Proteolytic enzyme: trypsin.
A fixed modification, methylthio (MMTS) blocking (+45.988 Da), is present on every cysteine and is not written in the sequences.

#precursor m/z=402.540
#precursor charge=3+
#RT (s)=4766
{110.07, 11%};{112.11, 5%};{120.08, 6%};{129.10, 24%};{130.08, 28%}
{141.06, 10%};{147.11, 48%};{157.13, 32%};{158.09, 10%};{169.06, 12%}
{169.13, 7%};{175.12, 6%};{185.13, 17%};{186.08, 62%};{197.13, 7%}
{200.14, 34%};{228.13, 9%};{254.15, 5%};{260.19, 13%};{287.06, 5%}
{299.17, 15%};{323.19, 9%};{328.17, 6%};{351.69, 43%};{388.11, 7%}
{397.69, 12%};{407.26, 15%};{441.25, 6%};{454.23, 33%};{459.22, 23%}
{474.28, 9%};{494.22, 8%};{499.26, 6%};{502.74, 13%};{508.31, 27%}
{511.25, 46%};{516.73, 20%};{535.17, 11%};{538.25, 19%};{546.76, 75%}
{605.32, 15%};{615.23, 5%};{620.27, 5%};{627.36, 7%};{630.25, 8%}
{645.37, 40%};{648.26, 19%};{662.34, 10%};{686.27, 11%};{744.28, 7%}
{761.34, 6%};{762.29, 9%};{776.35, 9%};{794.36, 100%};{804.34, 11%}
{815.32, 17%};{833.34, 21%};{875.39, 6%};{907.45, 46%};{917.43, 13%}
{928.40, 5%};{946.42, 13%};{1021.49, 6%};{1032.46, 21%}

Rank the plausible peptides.
IANLCHTFIK
Confidence in the match: 99%

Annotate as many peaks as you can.
794.36: y_6
546.76: y_9^2
186.08: internal AN
147.11: y_1
511.25: y_8^2
907.45: y_7
645.37: y_5
200.14: internal NL-28
454.23: y_7^2
157.13: a_2
130.08: y_1-17
508.31: y_4
129.10: y_1-18
538.25: y_9-17^2
185.13: b_2
299.17: b_3
407.26: y_3
260.19: y_2
502.74: y_8-17^2
946.42: b_8
397.69: y_6^2
110.07: H immonium
535.17: internal CHTF
158.09: internal AN-28
323.19: y_5^2
228.13: internal NL
776.35: y_6-18
627.36: y_5-18
388.11: internal CHT
1021.49: y_8
120.08: F immonium
499.26: internal HTFI
287.06: internal CH
928.40: b_8-18

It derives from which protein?
Translation initiation factor eIF2B subunit alpha (Eif2b1, Q99LC8), residues 111 to 120.

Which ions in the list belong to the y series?
y1, y2, y3, y4, y5, y6, y7, y8 and y9.

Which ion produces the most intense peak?
m/z 794.36 is labelled y_6, which refers to the last 6 residues (CHTFIK), charge 1+.